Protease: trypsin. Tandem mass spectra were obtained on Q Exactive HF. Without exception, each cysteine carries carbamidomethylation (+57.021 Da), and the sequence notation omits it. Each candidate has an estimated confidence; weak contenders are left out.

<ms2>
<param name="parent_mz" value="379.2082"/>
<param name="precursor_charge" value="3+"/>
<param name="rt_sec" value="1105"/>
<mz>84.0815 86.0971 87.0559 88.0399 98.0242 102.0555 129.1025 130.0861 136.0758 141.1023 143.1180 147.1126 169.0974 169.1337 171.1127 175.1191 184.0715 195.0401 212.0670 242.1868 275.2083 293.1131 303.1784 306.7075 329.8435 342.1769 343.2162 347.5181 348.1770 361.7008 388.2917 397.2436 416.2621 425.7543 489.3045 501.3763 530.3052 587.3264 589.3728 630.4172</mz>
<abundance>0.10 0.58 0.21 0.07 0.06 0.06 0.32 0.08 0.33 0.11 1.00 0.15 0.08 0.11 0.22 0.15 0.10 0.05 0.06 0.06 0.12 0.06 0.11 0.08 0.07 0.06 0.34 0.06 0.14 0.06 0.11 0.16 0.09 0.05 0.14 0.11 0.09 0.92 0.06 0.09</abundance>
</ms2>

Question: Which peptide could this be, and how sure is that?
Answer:
1) NNGGYEIIKK | very high

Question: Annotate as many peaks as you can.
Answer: y1 = 147.1126, y2 = 275.2083, y3 = 388.2917, y4 = 501.3763, y5 = 630.4172, y6 2+ = 397.2436, y7 2+ = 425.7543, y8 3+ = 303.1784, y1-H2O = 129.1025, y1-NH3 = 130.0861, y5-H2O 2+ = 306.7075, b2-NH3 = 212.0670, a1 = 87.0559, imm(K-NH3) = 84.0815, imm(L/I) = 86.0971, imm(E) = 102.0555, imm(Y) = 136.0758